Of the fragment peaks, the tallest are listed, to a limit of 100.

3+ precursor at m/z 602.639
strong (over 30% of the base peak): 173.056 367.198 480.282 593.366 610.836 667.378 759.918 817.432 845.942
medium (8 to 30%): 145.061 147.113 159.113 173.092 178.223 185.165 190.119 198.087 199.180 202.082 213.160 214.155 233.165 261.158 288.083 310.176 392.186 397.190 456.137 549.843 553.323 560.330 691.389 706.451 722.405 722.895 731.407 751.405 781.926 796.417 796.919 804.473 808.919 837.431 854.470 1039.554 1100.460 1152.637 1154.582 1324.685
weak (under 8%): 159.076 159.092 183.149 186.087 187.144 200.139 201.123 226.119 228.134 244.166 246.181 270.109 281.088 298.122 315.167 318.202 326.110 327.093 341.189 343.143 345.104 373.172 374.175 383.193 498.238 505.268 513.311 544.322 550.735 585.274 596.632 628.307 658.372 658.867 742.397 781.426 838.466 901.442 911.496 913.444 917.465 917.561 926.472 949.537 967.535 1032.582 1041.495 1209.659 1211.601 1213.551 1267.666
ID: N[+0.9840]GDGQLDRNELIIGYK (prob. 99%)
PTMs: deamidation on N1
Chemical formula: C77H124N22O28
Theoretical neutral mass: 1804.8955 Da
Share of listed intensity explained: 60%
Cleavages seen: 14 of 15
Source protein: Calcium-dependent protein kinase 4 (CDPK4, P62345)
Protein positions: 391-406
Organism: Plasmodium berghei
Neutral mass: 1804.895 Da
Interpreted peaks:
  145.061 a2
  147.113 y1
  173.056 b2
  186.087 internal GQ
  288.083 b3
  310.176 y2
  327.093 b4-H2O
  345.104 b4
  367.198 y3
  456.137 b5-NH3
  480.282 y4
  544.322 y9-H2O 2+
  550.735 b10 2+
  553.323 y9 2+
  593.366 y5
  596.632 precursor-H2O 3+
  610.836 y10 2+
  658.372 y11-H2O 2+
  658.867 y11-NH3 2+
  667.378 y11 2+
  706.451 y6
  722.405 y12-H2O 2+
  722.895 y12-NH3 2+
  731.407 y12 2+
  751.405 y13-NH3 2+
  759.918 y13 2+
  808.919 y14-NH3 2+
  817.432 y14 2+
  837.431 y15-NH3 2+
  845.942 y15 2+
  949.537 y8
  1100.460 b10
  1213.551 b11

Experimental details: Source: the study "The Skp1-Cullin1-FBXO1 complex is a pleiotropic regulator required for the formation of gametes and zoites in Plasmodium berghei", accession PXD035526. This sample is of Plasmodium berghei anka origin. Experimental condition: strain: ANKA; extract: anti-HA co-immunoprecipitation.